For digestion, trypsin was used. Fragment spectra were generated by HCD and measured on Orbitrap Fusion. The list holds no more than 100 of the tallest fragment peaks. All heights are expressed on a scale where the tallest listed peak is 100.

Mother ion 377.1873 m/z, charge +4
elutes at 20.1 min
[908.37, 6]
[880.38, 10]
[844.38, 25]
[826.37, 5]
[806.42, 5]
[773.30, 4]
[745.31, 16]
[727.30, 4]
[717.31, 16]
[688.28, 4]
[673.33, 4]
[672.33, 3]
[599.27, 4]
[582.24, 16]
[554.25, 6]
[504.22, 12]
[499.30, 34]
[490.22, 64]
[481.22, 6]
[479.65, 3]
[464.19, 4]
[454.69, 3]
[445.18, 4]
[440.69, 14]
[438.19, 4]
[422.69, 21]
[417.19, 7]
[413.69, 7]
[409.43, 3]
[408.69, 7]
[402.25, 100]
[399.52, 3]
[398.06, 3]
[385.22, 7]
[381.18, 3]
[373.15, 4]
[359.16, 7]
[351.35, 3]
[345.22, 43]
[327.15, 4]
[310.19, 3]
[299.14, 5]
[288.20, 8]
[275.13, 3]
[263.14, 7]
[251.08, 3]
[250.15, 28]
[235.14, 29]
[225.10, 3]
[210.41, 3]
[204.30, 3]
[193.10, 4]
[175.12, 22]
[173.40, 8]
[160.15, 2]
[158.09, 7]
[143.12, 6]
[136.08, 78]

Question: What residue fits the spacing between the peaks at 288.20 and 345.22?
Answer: They sit 57.02 apart, and that matches glycine (G) (residue mass 57.02).

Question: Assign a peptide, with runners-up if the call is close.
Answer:
1) VYYHHSGYPGGLR (99%)

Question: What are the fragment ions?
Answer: {"136.08": "immonium Y", "158.09": "y1-NH3", "175.12": "y1", "225.10": "internal HS", "235.14": "a2", "250.15": "y5^2", "263.14": "b2", "275.13": "internal HH", "288.20": "y2", "345.22": "y3", "385.22": "y4-NH3", "402.25": "y4", "413.69": "b7-H2O^2", "422.69": "b7^2", "438.19": "internal YHH", "445.18": "internal HSGY", "464.19": "internal YYH", "499.30": "y5", "504.22": "b8^2", "806.42": "y8", "826.37": "b7-H2O", "844.38": "b7"}

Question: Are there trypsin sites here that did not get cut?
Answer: Zero.

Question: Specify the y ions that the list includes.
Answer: y1, y2, y3, y4, y5 and y8.

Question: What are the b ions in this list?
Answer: b2, b7 and b8.